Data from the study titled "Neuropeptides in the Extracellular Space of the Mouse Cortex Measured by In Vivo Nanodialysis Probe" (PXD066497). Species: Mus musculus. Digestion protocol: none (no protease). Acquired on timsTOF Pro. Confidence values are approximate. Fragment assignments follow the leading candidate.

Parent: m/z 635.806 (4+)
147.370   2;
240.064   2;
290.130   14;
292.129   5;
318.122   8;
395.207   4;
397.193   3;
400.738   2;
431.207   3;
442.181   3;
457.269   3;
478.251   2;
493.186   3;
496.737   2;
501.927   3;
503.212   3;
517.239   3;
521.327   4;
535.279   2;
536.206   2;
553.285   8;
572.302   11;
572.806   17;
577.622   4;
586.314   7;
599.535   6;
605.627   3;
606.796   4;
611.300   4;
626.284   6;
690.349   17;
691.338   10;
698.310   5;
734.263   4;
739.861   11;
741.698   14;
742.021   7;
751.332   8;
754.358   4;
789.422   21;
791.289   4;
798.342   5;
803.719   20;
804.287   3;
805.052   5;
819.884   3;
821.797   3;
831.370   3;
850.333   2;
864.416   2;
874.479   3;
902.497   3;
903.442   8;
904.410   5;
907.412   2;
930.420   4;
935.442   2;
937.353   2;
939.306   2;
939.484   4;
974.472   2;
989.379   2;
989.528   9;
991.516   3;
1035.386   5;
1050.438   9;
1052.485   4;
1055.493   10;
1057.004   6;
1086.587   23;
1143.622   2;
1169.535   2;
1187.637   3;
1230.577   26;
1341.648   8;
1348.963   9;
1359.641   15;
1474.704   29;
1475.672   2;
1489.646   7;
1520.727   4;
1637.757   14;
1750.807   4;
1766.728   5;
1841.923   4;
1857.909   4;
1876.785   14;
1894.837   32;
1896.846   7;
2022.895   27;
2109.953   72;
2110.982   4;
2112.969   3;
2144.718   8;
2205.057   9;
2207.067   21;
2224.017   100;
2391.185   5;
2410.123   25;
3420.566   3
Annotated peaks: 2109.953 y18; 1894.837 y16; 1474.704 y13; 1086.587 y9; 789.422 y6; 803.719 y20³⁺; 690.349 y5; 1637.757 y14; 741.698 y19³⁺; 290.130 a2; 572.302 y10²⁺; 1055.493 y18²⁺; 2205.057 y19-H2O; 989.528 y8; 318.122 b2; 1341.648 y12-H2O; 553.285 y4; 903.442 b7; 2391.185 y20-H2O; 395.207 y6²⁺; 521.327 internal VHRK; 902.497 y7; 397.193 y3; 431.207 b3; 535.279 y9-NH3²⁺; 1143.622 y10
Candidate: MWISKQEYDESGPSIVHRKCF
P(correct): 0.99
Modifications: none
Theoretical neutral mass: 2539.1988 Da
Matched intensity: 40%
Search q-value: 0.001
Observed mass: 2539.195 Da
Stretches of unproven order: S4-K5, Q6-E7, D9-S11, K19-F21